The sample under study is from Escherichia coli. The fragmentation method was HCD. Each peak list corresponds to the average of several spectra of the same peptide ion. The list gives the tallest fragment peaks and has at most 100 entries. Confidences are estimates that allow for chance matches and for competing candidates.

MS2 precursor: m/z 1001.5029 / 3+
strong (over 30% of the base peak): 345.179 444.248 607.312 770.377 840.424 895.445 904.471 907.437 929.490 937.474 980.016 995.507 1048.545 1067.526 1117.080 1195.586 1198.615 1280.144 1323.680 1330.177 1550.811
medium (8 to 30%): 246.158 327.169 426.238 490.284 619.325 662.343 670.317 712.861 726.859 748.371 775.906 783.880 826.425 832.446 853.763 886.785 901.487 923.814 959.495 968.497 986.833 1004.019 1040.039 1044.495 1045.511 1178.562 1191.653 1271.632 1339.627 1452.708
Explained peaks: 246.158 is y2 +AR, 490.284 is y4 +MI, 619.325 is y5 +E, 748.371 is y6 +E, 895.445 is y7 +F, 1067.526 is y9 +AT, 1195.586 is y10 +Q, 1323.680 is y11 +K, 662.343 is y11²⁺, 1550.811 is y14 +GGI, 775.906 is y14²⁺, 832.446 is y15²⁺ +I, 929.490 is y17²⁺ +GH, 980.016 is y18²⁺ +T, 1048.545 is y19²⁺ +H, 1117.080 is y20²⁺ +H, 1198.615 is y21²⁺ +Y, 1280.144 is y22²⁺ +Y, 886.785 is y23³⁺ +V, 345.179 is b3 +TDK, 444.248 is b4 +V, 607.312 is b5 +Y, 770.377 is b6 +Y, 907.437 is b7 +H, 1044.495 is b8 +H, 1339.627 is b11 +TGH, 670.317 is b11²⁺, 1452.708 is b12 +I, 726.859 is b12²⁺, 783.880 is b14²⁺ +GG, 840.424 is b15²⁺ +I, 904.471 is b16²⁺ +K, 968.497 is b17²⁺ +Q, 1004.019 is b18²⁺ +A, 1178.562 is y10-NH3, 1040.039 is y19-NH3²⁺, 1271.632 is y22-NH3²⁺, 327.169 is b3-H2O, 426.238 is b4-H2O, 959.495 is b17-H2O²⁺, 995.507 is prec-H2O³⁺, 1045.511 is b8 isotope
Potential peptides: {"TDKVYYHHTGHIGGIKQATFEEMIAR": "99%"}
PTMs: none; Theoretical neutral mass: 3001.4869 Da; Explained intensity: 89%; Backbone bonds with an ion: 19 of 25; Protein: Large ribosomal subunit protein uL13 (rplM, P0AA10); Residues: 70-95